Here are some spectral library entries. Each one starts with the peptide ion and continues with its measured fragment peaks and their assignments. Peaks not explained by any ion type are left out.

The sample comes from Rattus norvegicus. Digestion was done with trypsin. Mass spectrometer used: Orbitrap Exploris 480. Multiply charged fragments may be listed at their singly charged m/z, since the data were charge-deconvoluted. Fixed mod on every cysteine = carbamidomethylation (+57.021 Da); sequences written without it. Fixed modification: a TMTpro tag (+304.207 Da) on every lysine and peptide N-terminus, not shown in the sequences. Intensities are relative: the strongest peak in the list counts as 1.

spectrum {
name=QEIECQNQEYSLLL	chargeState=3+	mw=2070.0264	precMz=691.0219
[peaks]
136.08:0.45 imm Y
245.19:0.25 y2+
305.21:0.16 intact tag
354.14:0.08 int NQE-H2O
372.15:0.07 int NQE
433.27:0.27 b1+
562.32:1.00 b2+
647.40:0.09 a3+
675.40:0.81 b3+
804.44:0.76 b4+
964.47:0.22 b5+
1092.53:0.20 b6+
1206.57:0.11 b7+
1334.63:0.16 b8+
1463.68:0.29 b9+
}
Match probability: 90%

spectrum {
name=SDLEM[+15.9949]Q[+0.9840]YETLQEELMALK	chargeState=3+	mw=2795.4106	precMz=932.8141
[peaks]
136.08:0.39 imm Y
215.14:0.09 int TL
231.10:0.05 int ET
241.08:0.05 int EE-H2O
242.15:0.07 int LQ
243.13:0.07 int LE
258.11:0.06 int QE
259.09:0.04 int EE
277.08:0.08 int EM[+15.9949]
305.21:0.10 intact tag
369.14:0.07 int QEE-H2O
387.15:0.10 int QEE
451.32:1.00 y1+
507.27:0.08 b2+
564.40:0.46 y2+
620.36:0.10 b3+
635.44:0.40 y3+
749.40:0.37 b4+
766.48:0.24 y4+
896.43:0.10 b5+
961.48:0.14 b6-CH4SO+
1025.47:0.86 b6+
1188.54:0.18 b7+
1317.58:0.15 b8+
1418.63:0.11 b9+
}
Match probability: 99%